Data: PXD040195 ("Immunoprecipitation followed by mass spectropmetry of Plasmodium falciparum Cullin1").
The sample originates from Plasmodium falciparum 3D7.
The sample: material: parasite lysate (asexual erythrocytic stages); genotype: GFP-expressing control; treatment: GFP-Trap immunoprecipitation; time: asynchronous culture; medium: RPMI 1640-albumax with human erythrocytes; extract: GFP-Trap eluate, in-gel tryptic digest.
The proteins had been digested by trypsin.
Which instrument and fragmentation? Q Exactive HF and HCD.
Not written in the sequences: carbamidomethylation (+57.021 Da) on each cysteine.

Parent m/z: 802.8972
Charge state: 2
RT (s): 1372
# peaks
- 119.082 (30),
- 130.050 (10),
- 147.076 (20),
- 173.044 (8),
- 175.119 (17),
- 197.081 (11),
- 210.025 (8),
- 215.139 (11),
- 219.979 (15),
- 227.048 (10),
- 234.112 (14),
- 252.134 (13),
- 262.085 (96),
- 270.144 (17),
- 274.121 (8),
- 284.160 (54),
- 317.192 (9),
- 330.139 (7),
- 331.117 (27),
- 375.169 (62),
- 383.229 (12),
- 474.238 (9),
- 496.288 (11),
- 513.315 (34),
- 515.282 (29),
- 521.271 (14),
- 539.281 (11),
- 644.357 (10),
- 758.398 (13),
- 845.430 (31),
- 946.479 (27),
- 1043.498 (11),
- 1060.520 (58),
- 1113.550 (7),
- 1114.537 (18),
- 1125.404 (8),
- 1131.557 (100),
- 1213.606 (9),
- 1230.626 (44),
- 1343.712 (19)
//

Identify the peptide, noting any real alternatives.
1. TCLVANTSNMPVAAR [near certain, 99%]

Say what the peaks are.
1131.56 y11; 262.09 b2; 375.17 b3; 1060.52 y10; 1230.63 y12; 513.32 y5; 845.43 y8; 946.48 y9; 1343.71 y13; 1114.54 y11-NH3; 175.12 y1; 758.40 y7; 1043.50 y10-NH3; 496.29 y5-NH3; 644.36 y6; 474.24 b4; 317.19 y3; 1213.61 y12-NH3; 274.12 int(CL); 1113.55 y11-H2O

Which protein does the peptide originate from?
V-type proton ATPase catalytic subunit A (vapA, Q76NM6), residues 303 to 317.

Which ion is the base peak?
The peak at m/z 1131.557 is y11: the last 11 residues (ANTSNMPVAAR), charge 1+.